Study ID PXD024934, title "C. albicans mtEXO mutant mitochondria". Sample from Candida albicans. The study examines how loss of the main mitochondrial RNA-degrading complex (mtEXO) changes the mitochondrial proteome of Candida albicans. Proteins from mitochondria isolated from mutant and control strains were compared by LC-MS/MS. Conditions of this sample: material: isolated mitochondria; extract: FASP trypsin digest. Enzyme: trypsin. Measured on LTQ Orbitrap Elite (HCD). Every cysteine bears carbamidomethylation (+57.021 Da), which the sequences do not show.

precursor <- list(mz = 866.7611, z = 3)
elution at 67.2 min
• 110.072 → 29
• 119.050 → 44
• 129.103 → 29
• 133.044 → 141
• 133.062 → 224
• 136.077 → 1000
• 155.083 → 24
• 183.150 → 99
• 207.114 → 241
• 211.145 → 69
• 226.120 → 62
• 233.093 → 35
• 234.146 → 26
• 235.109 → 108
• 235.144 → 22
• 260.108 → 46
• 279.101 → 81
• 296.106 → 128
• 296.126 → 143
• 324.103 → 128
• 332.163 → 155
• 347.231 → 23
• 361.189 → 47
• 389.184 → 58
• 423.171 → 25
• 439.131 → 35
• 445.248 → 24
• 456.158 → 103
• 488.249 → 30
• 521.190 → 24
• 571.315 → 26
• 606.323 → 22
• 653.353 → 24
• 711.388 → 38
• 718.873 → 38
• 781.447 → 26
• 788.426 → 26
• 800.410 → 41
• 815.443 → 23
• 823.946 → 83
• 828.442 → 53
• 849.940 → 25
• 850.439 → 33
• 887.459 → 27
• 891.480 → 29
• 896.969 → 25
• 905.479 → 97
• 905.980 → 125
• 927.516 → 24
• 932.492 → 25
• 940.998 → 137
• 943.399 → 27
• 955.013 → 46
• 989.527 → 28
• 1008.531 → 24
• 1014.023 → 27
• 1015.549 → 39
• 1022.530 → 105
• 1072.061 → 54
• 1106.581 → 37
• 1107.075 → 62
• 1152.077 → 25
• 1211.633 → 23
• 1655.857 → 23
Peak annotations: 110.072 -> imm(H) | 133.044 -> imm(C(cam)) | 133.062 -> y1 | 136.077 -> imm(Y) | 155.083 -> internal-PG | 183.150 -> internal-PL-CO | 207.114 -> a2 | 211.145 -> internal-PL | 226.120 -> internal-PGA | 235.109 -> b2 | 260.108 -> internal-VC | 279.101 -> y2-NH3 | 296.106 -> internal-CY-CO | 296.126 -> y2 | 324.103 -> internal-CY | 332.163 -> b3 | 389.184 -> internal-PGAY | 423.171 -> internal-YVC | 439.131 -> y3-NH3 | 445.248 -> b4 | 456.158 -> y3 | 571.315 -> internal-PAHHK | 653.353 -> internal-PLPAHH | 828.442 -> b15^2+ | 887.459 -> b8 | 896.969 -> b17-NH3^2+ | 905.479 -> b17^2+ | 905.980 -> b17^2+ iso1 | 932.492 -> b18-NH3^2+ | 940.998 -> b18^2+ | 943.399 -> y8 | 1014.023 -> b19-NH3^2+ | 1015.549 -> b9 | 1022.530 -> b19^2+ | 1072.061 -> b20^2+ | 1152.077 -> b21^2+
Best hit: AYPLPAHHKPNLTNTPGAYVCYN
Match probability: 99%
PTMs: only the fixed ones; Formula: C118H172N32O33S; Precursor mass error: +5.0 ppm; Explained intensity: 80%; Backbone bonds with an ion: 12 of 22; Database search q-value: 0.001; Protein: NADH dehydrogenase [ubiquinone] 1 alpha subcomplex subunit (CAALFM_C302190CA, Q5AJG7); Protein positions: 101-123; Organism: Candida albicans